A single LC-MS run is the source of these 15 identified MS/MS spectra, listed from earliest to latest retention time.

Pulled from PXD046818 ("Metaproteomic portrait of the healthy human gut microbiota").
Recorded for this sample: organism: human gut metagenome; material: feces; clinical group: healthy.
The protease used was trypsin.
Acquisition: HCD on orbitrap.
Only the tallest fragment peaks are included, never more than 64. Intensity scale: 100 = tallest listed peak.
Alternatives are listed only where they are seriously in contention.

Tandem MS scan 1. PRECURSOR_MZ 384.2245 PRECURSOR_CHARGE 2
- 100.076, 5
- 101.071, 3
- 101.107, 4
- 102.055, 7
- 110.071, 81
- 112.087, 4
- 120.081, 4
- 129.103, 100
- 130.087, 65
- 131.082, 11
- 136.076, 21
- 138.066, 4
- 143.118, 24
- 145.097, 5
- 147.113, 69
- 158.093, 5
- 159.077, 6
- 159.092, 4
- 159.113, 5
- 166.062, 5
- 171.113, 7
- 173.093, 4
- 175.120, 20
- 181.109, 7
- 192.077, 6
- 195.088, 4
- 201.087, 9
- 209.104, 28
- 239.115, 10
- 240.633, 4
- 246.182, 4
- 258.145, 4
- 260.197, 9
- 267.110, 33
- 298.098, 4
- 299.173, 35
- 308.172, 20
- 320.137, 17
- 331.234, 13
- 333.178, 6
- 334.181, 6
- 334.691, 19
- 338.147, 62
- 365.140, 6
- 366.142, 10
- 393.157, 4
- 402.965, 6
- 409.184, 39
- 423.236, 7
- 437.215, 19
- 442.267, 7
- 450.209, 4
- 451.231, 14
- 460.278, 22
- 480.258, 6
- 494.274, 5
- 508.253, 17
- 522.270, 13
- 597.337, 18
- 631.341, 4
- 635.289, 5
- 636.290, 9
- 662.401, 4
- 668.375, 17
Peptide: VAHEAIK (99%)
Explained peaks:
y1-18	129.103
immonium H	110.071
y1	147.113
y1-17	130.087
int. AHE	338.147
int. AHEA	409.184
y5^2+	299.173
int. HE	267.110
int. AH	209.104
a2	143.118
y4	460.278
b3	308.172
b4	437.215
y6^2+	334.691
y5	597.337
b5	508.253
y6	668.375
int. AHE-18	320.137
int. HEAI	451.231
y3	331.234
int. HE-28	239.115
y2	260.197
int. EA	201.087
y4-18	442.267
int. AH-28	181.109
b2	171.113
immonium E	102.055
a5	480.258
int. EA-28	173.093
immonium K	101.107

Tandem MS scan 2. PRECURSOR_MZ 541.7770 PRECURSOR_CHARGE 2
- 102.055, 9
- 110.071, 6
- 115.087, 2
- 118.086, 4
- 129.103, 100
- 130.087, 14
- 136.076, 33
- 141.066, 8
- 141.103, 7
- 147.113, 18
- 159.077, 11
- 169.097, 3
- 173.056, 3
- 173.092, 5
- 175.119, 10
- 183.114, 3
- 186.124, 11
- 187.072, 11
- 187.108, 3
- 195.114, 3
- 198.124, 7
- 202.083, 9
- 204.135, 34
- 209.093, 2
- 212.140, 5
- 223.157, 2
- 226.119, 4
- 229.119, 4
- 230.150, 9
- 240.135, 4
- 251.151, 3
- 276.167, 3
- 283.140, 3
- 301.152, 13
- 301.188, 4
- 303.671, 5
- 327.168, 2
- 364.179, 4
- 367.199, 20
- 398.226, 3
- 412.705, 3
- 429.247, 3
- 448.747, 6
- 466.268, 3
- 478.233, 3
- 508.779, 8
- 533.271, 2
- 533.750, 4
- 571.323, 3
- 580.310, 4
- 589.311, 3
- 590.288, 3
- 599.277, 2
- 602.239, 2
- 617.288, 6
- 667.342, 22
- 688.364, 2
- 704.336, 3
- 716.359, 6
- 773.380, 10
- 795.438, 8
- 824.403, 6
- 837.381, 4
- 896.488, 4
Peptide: ADTKSNVYGK (99%)
Explained peaks:
y1-18	129.103
y2	204.135
immonium Y	136.076
y6	667.342
y3	367.199
y1	147.113
y1-17	130.087
int. SNV	301.152
a2	159.077
b2	187.072
y2-18	186.124
int. TK	230.150
int. SN	202.083
y7	795.438
b6	617.288
y8^2+	448.747
b7	716.359
int. TK-18	212.140
y8	896.488
y5	580.310
y4	466.268
y7^2+	398.226
int. KSNV	429.247
y2-17	187.108
int. SNV-18	283.140
a7	688.364
parent-17^2+	533.271
b6-18	599.277

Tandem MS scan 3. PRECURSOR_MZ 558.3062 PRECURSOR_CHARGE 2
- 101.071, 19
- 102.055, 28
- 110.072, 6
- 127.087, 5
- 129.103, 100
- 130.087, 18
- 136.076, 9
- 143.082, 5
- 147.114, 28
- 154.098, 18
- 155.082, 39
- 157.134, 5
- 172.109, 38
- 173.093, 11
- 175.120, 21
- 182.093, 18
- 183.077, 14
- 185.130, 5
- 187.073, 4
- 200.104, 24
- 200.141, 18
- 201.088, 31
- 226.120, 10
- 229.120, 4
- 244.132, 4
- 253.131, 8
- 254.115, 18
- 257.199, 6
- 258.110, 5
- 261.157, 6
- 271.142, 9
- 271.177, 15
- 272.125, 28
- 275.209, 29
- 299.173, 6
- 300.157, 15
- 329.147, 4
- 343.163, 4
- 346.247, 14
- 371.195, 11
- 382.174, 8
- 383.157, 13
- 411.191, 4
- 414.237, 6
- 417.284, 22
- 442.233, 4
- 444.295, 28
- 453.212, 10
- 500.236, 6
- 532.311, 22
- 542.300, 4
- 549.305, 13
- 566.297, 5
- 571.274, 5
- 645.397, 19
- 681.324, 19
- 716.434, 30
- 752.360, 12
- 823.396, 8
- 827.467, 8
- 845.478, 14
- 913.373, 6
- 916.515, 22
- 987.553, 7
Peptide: QAAEALDAAKK (99%)
Explained peaks:
y1-18	129.103
a2	172.109
int. AE	201.088
y7	716.434
y2	275.209
int. AAE	272.125
y1	147.114
immonium E	102.055
b2	200.104
y4	417.284
y9	916.515
y5	532.311
y6	645.397
a1	101.071
b7-18	681.324
b2-18	182.093
int. AK	200.141
b3-17	254.115
y1-17	130.087
int. ALD	300.157
int. AAK	271.177
y3	346.247
y8	845.478
b2-17	183.077
b4-17	383.157
parent-18^2+	549.305
b8-18	752.360
int. ALDA	371.195
int. AE-28	173.093
b5-18	453.212
b3	271.142
y8-18	827.467
b4-18	382.174
b3-18	253.131
b9-18	823.396
y10	987.553
y8-18^2+	414.237
y2-18	257.199
int. AL	185.130
int. AA	143.082
int. AL-28	157.134
b6-18	566.297
int. DAA	258.110
int. DA	187.073
int. LD	229.120
int. AAEA	343.163

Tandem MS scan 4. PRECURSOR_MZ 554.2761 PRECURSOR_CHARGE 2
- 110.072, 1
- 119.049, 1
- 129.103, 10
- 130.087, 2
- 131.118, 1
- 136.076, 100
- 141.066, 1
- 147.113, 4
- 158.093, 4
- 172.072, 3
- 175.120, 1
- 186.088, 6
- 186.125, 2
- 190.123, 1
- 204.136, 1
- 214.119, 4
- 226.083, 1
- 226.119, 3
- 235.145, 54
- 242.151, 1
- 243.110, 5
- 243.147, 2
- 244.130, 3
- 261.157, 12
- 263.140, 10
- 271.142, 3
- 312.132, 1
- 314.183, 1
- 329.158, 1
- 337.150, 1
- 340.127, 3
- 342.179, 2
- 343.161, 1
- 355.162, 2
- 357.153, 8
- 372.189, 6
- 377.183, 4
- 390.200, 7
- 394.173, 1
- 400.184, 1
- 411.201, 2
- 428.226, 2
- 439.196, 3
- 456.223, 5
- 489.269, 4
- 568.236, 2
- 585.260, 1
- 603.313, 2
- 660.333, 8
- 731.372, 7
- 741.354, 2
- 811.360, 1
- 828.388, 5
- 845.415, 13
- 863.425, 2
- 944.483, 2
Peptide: YVNAGNVENK (99%)
Explained peaks:
immonium Y	136.076
a2	235.145
y8	845.415
y2	261.157
b2	263.140
y1-18	129.103
int. NAGN	357.153
y6	660.333
y7	731.372
y3	390.200
int. NA	186.088
y3-18	372.189
int. NAG	243.110
y8-17	828.388
y4	489.269
int. NA-28	158.093
b3	377.183
y1	147.113
int. VN	214.119
int. GNV	271.142
y2-17	244.130
int. GN	172.072
y5	603.313
int. VNAG	342.179
int. VN-28	186.125
y9	944.483
y1-17	130.087
y2-18	243.147
int. GNVE	400.184
int. NVE	343.161

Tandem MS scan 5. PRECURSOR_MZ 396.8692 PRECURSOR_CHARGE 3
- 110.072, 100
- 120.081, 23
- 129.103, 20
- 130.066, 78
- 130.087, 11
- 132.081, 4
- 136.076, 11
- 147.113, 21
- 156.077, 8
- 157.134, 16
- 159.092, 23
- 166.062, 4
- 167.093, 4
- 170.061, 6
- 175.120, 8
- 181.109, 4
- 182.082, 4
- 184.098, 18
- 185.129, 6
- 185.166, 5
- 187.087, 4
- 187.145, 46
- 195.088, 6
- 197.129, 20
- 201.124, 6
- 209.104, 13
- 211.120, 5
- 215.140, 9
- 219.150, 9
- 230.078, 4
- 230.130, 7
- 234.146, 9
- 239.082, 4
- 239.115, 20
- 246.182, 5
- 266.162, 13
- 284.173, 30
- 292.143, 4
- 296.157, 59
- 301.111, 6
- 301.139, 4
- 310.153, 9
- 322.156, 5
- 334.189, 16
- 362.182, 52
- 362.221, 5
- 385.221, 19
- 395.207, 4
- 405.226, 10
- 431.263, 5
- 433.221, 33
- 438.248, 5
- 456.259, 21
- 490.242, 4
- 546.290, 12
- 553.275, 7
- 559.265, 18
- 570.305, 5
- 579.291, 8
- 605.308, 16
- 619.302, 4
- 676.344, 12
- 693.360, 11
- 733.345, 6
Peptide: [Gln->pyro-Glu]-QLHAWNATHK (99%)
Explained peaks:
immonium H	110.072
b3	362.182
b4	433.221
y2	284.173
immonium W	159.092
y4	456.259
y1	147.113
y1-18	129.103
a2	197.129
int. TH	239.115
y3	385.221
a3	334.189
int. HA	209.104
y2-18	266.162
y1-17	130.087
a4	405.226
b5^2+	310.153
y5-17	553.275
b6	733.345
y5	570.305
int. TH-28	211.120
y4-18	438.248
int. HA-28	181.109
b5	619.302

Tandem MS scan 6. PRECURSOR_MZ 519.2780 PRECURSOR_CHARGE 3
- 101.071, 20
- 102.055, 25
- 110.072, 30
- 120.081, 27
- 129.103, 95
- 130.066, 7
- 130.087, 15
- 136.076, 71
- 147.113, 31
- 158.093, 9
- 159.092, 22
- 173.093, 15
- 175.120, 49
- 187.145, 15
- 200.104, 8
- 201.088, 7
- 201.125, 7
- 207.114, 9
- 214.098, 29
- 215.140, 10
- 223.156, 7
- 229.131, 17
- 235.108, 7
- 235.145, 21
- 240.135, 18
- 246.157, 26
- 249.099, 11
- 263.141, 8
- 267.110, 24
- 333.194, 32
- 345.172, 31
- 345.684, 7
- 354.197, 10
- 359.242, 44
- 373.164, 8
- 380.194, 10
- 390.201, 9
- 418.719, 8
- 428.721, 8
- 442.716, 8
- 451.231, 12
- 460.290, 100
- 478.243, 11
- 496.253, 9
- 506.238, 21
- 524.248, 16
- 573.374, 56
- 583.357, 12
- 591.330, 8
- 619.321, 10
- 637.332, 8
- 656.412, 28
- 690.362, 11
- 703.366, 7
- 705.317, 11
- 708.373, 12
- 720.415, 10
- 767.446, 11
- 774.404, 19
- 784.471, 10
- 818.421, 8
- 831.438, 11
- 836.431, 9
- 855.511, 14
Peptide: EKEHLAQM[Oxidation]LTIAR (99%)
Explained peaks:
y4	460.290
y5	573.374
y1	175.120
y3	359.242
immonium H	110.072
y6-64	656.412
y2	246.157
a1	102.055
int. EH	267.110
b4-18	506.238
immonium Q	101.071
b2-18	240.135
y2-17	229.131
b4	524.248
int. LT-28	187.145
y8-64	855.511
int. EHLA	451.231
b6	708.373
int. EH-18	249.099
b6-18	690.362
y7-17	831.438
y6	720.415
int. LT	215.140
int. EHL	380.194
y7-64	784.471
b5-18	619.321
y1-17	158.093
b7	836.431
a4	496.253
b7-18	818.421
b7^2+	418.719
int. AQ	200.104
b5	637.332
b6-18^2+	345.684

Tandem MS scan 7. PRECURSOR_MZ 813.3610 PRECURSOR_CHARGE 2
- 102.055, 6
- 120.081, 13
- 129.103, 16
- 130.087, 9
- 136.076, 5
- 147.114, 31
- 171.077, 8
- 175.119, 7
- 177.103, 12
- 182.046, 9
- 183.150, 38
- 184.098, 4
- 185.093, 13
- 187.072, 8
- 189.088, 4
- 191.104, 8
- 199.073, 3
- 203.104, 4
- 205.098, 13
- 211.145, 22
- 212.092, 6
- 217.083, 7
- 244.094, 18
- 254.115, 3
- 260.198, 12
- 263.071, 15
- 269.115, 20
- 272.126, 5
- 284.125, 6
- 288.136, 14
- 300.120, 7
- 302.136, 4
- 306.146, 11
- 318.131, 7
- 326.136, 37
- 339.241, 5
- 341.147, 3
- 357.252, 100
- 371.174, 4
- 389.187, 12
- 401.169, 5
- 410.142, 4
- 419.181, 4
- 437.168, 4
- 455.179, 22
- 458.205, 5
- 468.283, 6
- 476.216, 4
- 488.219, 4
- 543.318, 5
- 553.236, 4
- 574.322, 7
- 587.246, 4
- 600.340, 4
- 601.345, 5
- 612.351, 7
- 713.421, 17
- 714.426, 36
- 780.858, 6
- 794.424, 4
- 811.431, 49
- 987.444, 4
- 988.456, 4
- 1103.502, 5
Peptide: DM[Oxidation]FLDDQGNPDSKK (90%)
Explained peaks:
y1	147.114
y1-18	129.103
b2	263.071
immonium F	120.081
y1-17	130.087
y5	574.322
y10	1103.502
b3	410.142
b2-64	199.073

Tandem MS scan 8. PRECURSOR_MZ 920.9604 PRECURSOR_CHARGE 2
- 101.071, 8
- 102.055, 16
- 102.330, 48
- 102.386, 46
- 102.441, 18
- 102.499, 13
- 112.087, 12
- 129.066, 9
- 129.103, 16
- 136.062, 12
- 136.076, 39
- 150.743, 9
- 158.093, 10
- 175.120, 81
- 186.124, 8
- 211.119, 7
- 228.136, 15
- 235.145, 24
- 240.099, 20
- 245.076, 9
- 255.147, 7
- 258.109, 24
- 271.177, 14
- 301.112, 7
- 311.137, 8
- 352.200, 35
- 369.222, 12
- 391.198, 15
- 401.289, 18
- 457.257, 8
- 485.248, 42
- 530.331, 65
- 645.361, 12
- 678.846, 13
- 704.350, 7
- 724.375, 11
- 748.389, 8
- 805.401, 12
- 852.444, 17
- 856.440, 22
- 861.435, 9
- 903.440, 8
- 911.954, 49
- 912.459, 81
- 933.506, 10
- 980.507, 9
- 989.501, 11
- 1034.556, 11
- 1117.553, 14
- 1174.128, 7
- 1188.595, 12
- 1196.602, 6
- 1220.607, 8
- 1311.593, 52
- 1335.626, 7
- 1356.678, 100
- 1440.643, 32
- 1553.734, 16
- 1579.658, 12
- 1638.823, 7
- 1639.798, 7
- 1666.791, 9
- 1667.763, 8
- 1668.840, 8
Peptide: EQARPAAQQSEDELLR (99%)
Explained peaks:
y12	1356.678
parent-17^2+	912.459
y1	175.120
y4	530.331
b12	1311.593
parent-18^2+	911.954
b4	485.248
b13	1440.643
b2	258.109
y15^2+	856.440
b2-18	240.099
y3	401.289
b8	852.444
b14	1553.734
a1	102.055
y2-17	271.177
y9	1117.553
y12^2+	678.846
immonium R-17	112.087
y5	645.361
y10	1188.595
b7	724.375
y8	989.501
y1-17	158.093
b9	980.507
b15	1666.791
y7	861.435
int. ED	245.076
y13-17^2+	748.389
b3-18	311.137
immonium Q	101.071
a4	457.257
a15	1638.823

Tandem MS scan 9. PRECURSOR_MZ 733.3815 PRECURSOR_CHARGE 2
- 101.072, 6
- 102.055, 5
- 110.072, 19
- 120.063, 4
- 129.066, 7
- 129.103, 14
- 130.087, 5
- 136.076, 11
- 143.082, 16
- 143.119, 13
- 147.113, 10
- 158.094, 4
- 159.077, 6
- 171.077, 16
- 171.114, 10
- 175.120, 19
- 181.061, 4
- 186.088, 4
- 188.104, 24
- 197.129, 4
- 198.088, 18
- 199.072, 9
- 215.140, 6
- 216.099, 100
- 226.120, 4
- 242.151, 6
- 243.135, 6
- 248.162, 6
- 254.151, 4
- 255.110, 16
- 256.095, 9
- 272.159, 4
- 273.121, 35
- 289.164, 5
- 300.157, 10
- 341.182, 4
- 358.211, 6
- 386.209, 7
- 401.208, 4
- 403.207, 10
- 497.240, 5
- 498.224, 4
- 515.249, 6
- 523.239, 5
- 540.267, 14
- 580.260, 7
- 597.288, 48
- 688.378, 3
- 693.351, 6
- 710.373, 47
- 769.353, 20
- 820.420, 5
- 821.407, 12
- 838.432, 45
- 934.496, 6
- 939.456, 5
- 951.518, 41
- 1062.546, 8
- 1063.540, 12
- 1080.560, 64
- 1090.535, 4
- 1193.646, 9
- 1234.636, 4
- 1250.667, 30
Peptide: NTGIELQLGHNNR (99%)
Explained peaks:
b2	216.099
y9	1080.560
y5	597.288
y6	710.373
y7	838.432
y8	951.518
b3	273.121
y11	1250.667
a2	188.104
y1	175.120
immonium H	110.072
b2-18	198.088
b3-18	255.110
y4	540.267
int. GI-28	143.119
y7-17	821.407
y3	403.207
int. GI	171.114
int. GIE	300.157
y10	1193.646
b3-17	256.095
b2-17	199.072
y9-18	1062.546
b4	386.209
y5-17	580.260
a4	358.211
int. IE	243.135
immonium Q	101.072
int. IE-28	215.140
y8-17	934.496
y6-17	693.351
int. TG	159.077
b5	515.249
int. LQ	242.151
immonium E	102.055
y2	289.164
b5-18	497.240
y4-17	523.239
int. TGIE	401.208
int. TGI	272.159
y1-17	158.094
b5-17	498.224
int. TGI-18	254.151

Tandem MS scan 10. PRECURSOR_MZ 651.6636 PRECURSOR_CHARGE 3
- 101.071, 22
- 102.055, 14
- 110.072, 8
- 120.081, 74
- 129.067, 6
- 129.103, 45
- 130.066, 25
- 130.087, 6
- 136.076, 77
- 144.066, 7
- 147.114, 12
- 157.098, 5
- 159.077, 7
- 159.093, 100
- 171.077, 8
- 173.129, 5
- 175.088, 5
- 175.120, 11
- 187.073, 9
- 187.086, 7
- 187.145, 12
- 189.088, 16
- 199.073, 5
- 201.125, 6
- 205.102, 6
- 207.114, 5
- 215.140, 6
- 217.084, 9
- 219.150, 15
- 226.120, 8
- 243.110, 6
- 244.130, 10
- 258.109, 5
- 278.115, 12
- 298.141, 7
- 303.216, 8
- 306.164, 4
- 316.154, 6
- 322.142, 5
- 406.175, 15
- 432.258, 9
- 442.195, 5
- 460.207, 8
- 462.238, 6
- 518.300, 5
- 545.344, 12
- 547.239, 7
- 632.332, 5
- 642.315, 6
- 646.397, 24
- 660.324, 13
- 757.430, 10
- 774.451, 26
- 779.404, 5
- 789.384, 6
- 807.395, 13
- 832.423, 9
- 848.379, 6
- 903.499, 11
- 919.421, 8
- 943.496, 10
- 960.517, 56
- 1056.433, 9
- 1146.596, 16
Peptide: TDKDSLFWGEQTIERK (99%)
Explained peaks:
immonium W	159.093
immonium F	120.081
y8	960.517
y1-18	129.103
y6	774.451
y5	646.397
immonium Q	101.071
y9	1146.596
a2	189.088
immonium E	102.055
b6	660.324
b7	807.395
y1	147.114
int. TI-28	187.145
y4	545.344
y7	903.499
y8-17	943.496
int. DK	244.130
y6-17	757.430
b2	217.084
y3	432.258
int. GE	187.073
y2	303.216
b4	460.207
int. DSL-18	298.141
int. GE-28	159.077
b5	547.239
int. SL	201.125
y1-17	130.087
b7-18	789.384
b6-18	642.315
int. TI	215.140
int. DSL	316.154
int. SL-28	173.129
a6	632.332
b2-18	199.073
int. EQ	258.109
b4-18	442.195

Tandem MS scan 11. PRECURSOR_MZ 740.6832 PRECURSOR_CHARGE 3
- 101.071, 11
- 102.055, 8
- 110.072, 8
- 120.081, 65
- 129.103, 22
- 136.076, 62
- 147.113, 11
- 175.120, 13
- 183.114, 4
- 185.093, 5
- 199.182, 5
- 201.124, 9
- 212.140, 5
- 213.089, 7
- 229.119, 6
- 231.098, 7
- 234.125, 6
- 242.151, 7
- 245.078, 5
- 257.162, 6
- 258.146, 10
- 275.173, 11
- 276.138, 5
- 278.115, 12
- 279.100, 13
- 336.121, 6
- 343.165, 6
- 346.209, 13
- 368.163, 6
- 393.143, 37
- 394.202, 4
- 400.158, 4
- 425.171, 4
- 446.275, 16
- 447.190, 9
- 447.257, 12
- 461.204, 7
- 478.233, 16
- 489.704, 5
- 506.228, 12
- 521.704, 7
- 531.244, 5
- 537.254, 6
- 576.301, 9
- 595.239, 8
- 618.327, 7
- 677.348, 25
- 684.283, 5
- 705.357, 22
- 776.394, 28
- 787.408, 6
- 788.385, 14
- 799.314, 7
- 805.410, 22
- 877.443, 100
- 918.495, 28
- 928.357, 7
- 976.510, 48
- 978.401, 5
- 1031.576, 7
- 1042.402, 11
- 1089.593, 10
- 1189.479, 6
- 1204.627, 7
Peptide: M[Oxidation]KNFM[Oxidation]DENFLLQTETAQK (99%)
Explained peaks:
immonium F	120.081
y8	918.495
y6	677.348
y7	805.410
y1-18	129.103
y7-17	788.385
y3	346.209
y4	447.257
b8	1042.402
immonium Q	101.071
y2	275.173
y1	147.113
y2-17	258.146
y5	576.301
immonium E	102.055
b9^2+	595.239
b7	928.357
b8^2+	521.704
y9	1031.576
b6	799.314
y2-18	257.162
b9	1189.479
b4	537.254
b2	276.138
b5	684.283
b2-64	212.140
b8-64	978.401
y7-18^2+	394.202
b6^2+	400.158
Another precursor seems to contribute: GGYDLVTASGDASLR/2 at m/z 741.37, with y1 175.120, b3 278.115, b4 393.143, y4 446.275, b5 506.228, y6 618.327, y7 705.357, y8 776.394, y9 877.443, y10 976.510, y11 1089.593, y12 1204.627

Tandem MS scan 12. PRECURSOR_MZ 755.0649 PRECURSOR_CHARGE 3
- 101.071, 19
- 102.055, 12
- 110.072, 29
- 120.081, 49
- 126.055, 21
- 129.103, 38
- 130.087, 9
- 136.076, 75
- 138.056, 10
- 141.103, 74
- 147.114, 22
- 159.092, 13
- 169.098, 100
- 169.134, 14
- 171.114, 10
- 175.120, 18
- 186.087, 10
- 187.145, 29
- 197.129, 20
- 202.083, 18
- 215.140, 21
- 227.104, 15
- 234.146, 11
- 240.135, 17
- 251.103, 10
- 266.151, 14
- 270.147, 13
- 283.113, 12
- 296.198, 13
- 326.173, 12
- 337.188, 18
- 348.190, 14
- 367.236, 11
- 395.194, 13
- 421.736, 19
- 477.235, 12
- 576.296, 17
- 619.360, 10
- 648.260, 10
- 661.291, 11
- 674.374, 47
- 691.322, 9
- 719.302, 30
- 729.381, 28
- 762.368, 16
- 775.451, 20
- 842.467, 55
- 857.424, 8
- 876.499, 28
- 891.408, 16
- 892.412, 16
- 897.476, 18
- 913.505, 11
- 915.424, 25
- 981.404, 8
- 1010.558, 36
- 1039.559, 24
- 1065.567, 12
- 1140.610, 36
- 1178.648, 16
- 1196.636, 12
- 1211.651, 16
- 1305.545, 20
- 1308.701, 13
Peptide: FGQEDAAPVVAPAPAPAPEVTTK (90%)
Explained peaks:
y8	842.467
immonium F	120.081
y6	674.374
y1-18	129.103
y10	1010.558
b7	719.302
b9	915.424
y1	147.114
y8^2+	421.736
immonium Q	101.071
int. APAP	337.188
int. AAP	240.135
y12	1178.648
int. PAP	266.151
int. PAPE	395.194
int. PVV	296.198
int. PEV	326.173
immonium E	102.055
int. APVV	367.236
y9	913.505
b6	648.260
y1-17	130.087

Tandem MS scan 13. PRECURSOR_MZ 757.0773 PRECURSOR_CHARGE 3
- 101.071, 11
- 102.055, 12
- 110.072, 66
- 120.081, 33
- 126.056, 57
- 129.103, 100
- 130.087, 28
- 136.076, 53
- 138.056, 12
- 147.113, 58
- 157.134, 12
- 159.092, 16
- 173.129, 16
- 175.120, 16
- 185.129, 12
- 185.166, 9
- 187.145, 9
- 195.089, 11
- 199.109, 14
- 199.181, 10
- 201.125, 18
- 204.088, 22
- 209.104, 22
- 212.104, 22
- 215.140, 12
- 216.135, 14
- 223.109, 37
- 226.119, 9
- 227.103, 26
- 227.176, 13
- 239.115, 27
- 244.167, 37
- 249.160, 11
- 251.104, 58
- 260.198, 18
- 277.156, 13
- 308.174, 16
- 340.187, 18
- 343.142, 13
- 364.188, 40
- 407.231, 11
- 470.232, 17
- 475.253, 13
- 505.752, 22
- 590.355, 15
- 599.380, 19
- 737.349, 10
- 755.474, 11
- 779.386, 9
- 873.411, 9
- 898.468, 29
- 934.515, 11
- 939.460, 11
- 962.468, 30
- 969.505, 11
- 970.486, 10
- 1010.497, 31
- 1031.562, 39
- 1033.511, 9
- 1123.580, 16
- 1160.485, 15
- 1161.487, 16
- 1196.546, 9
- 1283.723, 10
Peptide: LSKEYDHIKDVNDLPELLK (90%)
Explained peaks:
y1-18	129.103
immonium H	110.072
y1	147.113
immonium Y	136.076
y1-17	130.087
y5	599.380
y2	260.198
b2	201.125
int. LPE	340.187
a2	173.129
immonium E	102.055
y11	1283.723
b13^2+	779.386
b7	873.411
y3^2+	187.145

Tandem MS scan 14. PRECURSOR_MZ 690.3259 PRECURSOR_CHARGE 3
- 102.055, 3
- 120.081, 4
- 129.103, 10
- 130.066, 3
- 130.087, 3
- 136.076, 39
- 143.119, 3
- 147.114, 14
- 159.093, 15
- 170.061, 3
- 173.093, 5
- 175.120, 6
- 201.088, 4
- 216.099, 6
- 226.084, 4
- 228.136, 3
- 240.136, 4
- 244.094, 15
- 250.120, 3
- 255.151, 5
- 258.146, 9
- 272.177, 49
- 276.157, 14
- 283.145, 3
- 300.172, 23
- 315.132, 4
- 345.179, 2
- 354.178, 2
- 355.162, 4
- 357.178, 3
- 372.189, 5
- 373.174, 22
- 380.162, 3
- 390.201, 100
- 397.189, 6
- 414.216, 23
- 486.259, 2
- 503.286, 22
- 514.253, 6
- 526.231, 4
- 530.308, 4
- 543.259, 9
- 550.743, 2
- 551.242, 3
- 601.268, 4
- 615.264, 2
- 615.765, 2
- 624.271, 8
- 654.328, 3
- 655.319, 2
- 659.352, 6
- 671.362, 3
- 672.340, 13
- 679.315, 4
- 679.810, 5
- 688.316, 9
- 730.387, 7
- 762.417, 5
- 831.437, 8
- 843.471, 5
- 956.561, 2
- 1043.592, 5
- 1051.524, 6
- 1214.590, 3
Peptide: AENYYTLYGYTAENQIR (99%)
Explained peaks:
immonium Y	136.076
y7	831.437
y6	730.387
y9	1051.524
y1	175.120
y5	659.352
a2	173.093
y4	530.308
b2	201.088
b3	315.132
immonium E	102.055
y10	1214.590

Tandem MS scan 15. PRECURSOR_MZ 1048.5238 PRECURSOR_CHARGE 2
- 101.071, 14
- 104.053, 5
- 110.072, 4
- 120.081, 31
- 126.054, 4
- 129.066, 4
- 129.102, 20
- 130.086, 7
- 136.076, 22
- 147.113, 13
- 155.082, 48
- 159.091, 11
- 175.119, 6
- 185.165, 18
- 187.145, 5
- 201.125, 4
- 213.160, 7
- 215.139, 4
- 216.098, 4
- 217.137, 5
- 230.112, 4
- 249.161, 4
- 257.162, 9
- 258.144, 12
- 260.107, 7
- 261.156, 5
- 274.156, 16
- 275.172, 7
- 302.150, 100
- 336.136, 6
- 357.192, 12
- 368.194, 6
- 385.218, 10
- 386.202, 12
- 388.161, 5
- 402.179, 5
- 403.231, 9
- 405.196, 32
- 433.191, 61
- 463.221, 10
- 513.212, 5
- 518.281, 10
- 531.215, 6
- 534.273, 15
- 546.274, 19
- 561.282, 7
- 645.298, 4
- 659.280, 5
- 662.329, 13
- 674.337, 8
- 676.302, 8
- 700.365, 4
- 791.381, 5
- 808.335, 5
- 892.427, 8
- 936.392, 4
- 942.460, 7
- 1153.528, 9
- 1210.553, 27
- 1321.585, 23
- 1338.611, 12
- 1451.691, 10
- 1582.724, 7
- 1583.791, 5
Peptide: VIPGFMIQGGGFTEQMQQK (99%)
Explained peaks:
int. PGF	302.150
int. PGFM	433.191
immonium F	120.081
y11	1210.553
y12-17	1321.585
y1-18	129.102
int. PGFMI	546.274
a2	185.165
y4	534.273
immonium Q	101.071
y1	147.113
y5	662.329
y2-17	258.144
y3-17	386.202
y12	1338.611
y13	1451.691
y3-18	385.218
y10	1153.528
y3	403.231
y2-18	257.162
y7	892.427
int. PGFMIQ	674.337
y1-17	130.086
b2	213.160
y2	275.172
y14	1582.724
int. GFM	336.136
immonium M	104.053
y6	791.381
y5-17	645.298